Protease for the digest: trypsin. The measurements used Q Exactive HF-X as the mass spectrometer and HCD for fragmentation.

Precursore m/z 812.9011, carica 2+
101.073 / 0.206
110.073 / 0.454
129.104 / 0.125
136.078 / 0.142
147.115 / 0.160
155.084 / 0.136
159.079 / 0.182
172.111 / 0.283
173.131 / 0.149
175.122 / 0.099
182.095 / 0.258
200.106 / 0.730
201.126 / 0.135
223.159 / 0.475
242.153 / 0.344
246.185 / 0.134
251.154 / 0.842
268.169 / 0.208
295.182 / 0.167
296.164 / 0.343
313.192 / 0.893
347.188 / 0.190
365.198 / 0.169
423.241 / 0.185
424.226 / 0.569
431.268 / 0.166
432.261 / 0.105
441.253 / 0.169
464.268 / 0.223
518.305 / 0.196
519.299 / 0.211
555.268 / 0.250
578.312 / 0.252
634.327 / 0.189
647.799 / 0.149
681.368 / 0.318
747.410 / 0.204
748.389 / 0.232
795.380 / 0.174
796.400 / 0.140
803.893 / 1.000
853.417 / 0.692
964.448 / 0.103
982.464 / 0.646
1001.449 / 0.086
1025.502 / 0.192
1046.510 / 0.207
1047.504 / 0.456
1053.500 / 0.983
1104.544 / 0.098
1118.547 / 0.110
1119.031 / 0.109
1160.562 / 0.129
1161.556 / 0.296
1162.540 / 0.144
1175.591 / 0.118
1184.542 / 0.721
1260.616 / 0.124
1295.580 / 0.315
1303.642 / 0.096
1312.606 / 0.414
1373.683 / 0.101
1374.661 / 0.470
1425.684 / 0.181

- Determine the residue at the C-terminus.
  Lysine [K].

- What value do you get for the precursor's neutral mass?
  1623.788 Da; that is (m/z − 1.00728) times 2.

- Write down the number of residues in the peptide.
  It contains 15 residues.

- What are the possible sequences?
  - QAIQMAEGDYSGQVK (prob. 99%)

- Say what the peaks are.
  147.115 [y1] | 246.185 [y2] | 431.268 [y4] | 518.305 [y5] | 681.368 [y6] | 796.400 [y7] | 853.417 [y8] | 982.464 [y9] | 1053.500 [y10] | 1184.542 [y11] | 1312.606 [y12] | 1425.684 [y13] | 200.106 [b2] | 313.192 [b3] | 441.253 [b4] | 129.104 [y1-H2O] | 964.448 [y9-H2O] | 1295.580 [y12-NH3] | 647.799 [y12-H2O^2] | 182.095 [b2-H2O] | 295.182 [b3-H2O] | 296.164 [b3-NH3] | 423.241 [b4-H2O] | 424.226 [b4-NH3] | 555.268 [b5-NH3] | 101.073 [a1] | 172.111 [a2] | 803.893 [precursor-H2O^2] | 242.153 [int. IQ] | 136.078 [Y immonium]
Further peaks fit a co-eluting peptide: HLNVNPSNSSWVNR/2 at m/z 812.42, with 175.122 [y1] | 251.154 [b2] | 365.198 [b3] | 464.268 [b4] | 578.312 [b5] | 748.389 [y6] | 1046.510 [y9] | 1160.562 [y10] | 1373.683 [y12]